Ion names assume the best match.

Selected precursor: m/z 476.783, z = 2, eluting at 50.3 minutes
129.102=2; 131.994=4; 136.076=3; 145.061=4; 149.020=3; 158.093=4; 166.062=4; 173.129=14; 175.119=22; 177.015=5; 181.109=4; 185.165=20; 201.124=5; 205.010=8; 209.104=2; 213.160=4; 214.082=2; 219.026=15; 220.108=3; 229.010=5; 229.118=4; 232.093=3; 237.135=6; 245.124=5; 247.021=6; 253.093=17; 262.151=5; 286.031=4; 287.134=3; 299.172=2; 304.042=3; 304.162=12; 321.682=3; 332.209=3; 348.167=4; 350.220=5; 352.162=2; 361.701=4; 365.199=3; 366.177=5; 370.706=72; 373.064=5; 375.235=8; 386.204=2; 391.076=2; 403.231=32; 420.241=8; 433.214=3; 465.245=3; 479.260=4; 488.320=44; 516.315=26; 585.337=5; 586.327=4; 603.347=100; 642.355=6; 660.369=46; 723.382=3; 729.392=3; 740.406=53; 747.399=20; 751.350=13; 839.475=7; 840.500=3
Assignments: 175.12 y1, 262.15 y2, 375.24 y3, 488.32 y4, 603.35 y5, 740.41 y6, 370.71 y6++, 839.48 y7, 420.24 y7++, 213.16 b2, 350.22 b3, 465.25 b4, 158.09 y1-NH3, 245.12 y2-NH3, 585.34 y5-H2O, 723.38 y6-NH3, 361.70 y6-H2O++, 332.21 b3-H2O, 185.17 a2, 173.13 internal-IS-CO, 201.12 internal-IS, 229.12 internal-DL, 237.14 internal-VH, 253.09 internal-HD, 352.16 internal-VHD, 366.18 internal-HDL, 479.26 internal-HDLI
Likeliest peptide: IVHDLISR
ID confidence: 99%
Could also be: none in contention
Modifications: none; Formula: C42H73N13O12; Share of listed intensity explained: 62%; Backbone bonds with an ion: 7 of 7; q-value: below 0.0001; Taxon: Homo sapiens; Precursor neutral mass: 951.551 Da; Stretches of unproven order: none

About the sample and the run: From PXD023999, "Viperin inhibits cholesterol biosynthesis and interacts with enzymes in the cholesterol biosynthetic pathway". Sampled organism(s): Homo sapiens. Recorded for this sample: strain: HEK293T; material: cells; genotype: 3x-FLAG-viperin overexpression; treatment: anti-FLAG pull-down; extract: anti-FLAG immunoprecipitation. Proteins were subjected to digestion with trypsin. For these measurements the instrument was Orbitrap Fusion and fragmentation was done by HCD.